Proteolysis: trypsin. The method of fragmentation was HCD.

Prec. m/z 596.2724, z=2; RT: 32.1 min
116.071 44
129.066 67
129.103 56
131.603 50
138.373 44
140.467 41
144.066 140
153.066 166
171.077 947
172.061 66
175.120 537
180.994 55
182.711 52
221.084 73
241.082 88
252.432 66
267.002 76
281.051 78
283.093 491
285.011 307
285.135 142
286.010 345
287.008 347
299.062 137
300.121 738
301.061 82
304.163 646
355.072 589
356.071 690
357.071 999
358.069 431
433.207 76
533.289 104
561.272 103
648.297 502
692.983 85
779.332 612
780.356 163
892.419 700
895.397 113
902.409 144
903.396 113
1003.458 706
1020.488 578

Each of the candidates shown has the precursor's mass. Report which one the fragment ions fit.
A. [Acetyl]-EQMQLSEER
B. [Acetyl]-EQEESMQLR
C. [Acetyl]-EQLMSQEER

Candidate C.

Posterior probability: 0.99
Marked peaks:
* 175.120 = y1+
* 304.163 = y2+
* 433.207 = y3+
* 561.272 = y4+
* 648.297 = y5+
* 779.332 = y6+
* 892.419 = y7+
* 1020.488 = y8+
* 172.061 = b1+
* 300.121 = b2+
* 1003.458 = y8-NH3+
* 283.093 = b2-NH3+
* 144.066 = a1+